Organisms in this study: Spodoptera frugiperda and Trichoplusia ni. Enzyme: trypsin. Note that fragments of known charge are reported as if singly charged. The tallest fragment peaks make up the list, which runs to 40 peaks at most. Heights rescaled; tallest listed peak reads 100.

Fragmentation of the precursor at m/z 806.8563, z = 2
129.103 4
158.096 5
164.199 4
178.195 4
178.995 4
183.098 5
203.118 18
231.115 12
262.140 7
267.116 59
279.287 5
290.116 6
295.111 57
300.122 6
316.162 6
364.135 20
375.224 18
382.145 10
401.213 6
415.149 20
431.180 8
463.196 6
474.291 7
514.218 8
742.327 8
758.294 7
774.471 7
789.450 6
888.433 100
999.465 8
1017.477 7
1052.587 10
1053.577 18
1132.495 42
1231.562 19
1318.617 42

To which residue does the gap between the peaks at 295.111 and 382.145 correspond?
Observed difference: 87.034. Matching residue: serine (S). Residue mass: 87.032.

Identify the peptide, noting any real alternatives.
M(+15.99)FSVDEPSDDVLDK, 99%

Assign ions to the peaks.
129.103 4 y1-H2O
158.096 5 ?
164.199 4 ?
178.195 4 ?
178.995 4 ?
183.098 5 ?
203.118 18 ?
231.115 12 b2-CH4SO
262.140 7 y2
267.116 59 a2
279.287 5 ?
290.116 6 ?
295.111 57 b2
300.122 6 ?
316.162 6 ?
364.135 20 b3-H2O
375.224 18 y3
382.145 10 b3
401.213 6 ?
415.149 20 int(PSDD)
431.180 8 int(SVDE)
463.196 6 b4-H2O
474.291 7 y4
514.218 8 int(PSDDV)
742.327 8 ?
758.294 7 ?
774.471 7 ?
789.450 6 ?
888.433 100 y8
999.465 8 y9-H2O
1017.477 7 y9
1052.587 10 ?
1053.577 18 ?
1132.495 42 y10
1231.562 19 y11
1318.617 42 y12

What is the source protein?
La-related protein 7 (LOC113497759, A0A7E5VYS1, Trichoplusia ni), residues 200 to 213.

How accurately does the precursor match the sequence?
Compared with the calculated m/z (806.8560), the error amounts to +0.4 ppm.

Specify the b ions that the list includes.
b2 and b3.